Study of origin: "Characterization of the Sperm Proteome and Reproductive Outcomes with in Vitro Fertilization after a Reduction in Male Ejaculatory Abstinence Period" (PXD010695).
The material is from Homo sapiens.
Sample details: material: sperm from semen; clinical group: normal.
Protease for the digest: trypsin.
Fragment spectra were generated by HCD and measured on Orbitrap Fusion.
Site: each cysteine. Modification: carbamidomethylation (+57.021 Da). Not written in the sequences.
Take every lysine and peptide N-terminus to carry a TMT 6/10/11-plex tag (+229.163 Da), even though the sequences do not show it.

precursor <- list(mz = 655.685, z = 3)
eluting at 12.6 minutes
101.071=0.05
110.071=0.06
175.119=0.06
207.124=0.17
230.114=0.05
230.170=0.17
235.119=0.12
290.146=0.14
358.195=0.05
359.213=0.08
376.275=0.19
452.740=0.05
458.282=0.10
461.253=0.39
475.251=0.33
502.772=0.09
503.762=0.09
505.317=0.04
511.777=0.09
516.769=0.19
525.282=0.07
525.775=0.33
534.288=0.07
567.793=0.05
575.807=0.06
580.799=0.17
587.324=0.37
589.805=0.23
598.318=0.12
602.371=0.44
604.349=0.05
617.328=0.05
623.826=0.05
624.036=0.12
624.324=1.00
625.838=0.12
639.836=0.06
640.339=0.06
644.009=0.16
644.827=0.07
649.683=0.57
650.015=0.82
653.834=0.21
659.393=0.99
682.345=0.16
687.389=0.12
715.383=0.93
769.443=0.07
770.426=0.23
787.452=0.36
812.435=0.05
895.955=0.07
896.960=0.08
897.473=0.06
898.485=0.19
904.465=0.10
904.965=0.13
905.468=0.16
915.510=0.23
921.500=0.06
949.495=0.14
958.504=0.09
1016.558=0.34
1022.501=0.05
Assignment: EVEQPHTQQGPEK (prob. 0.99)
PTMs: only the fixed ones; Elemental formula: C79[13C]8H139N21[15N]2O28; Theoretical neutral mass: 1964.0369 Da; Intensity explained: 71%; Precursor neutral mass: 1964.033 Da
Ion assignments: {"Imm-Q": 101.07, "Imm-H": 110.07, "PH-28 internal": 207.12, "TQ internal": 230.11, "tag ion": 230.17, "PH internal": 235.12, "b(1)": 359.21, "y(1)": 376.28, "b(2)": 458.28, "b(6)^2": 475.25, "y(2)": 505.32, "b(7)-18^2": 516.77, "b(7)^2": 525.78, "b(8)-18^2": 580.80, "b(3)": 587.32, "b(8)^2": 589.81, "y(3)": 602.37, "y(9)-17^2": 617.33, "y(9)^2": 625.84, "b(9)-18^2": 644.83, "parent-18^3": 649.68, "parent-17^3": 650.02, "b(9)^2": 653.83, "y(4)": 659.39, "b(10)^2": 682.35, "a(4)": 687.39, "b(4)": 715.38, "y(5)-18": 769.44, "y(5)-17": 770.43, "y(5)": 787.45, "b(5)": 812.44, "y(6)-17": 898.49, "y(6)": 915.51, "a(6)": 921.50, "b(6)": 949.50, "y(7)": 1016.56}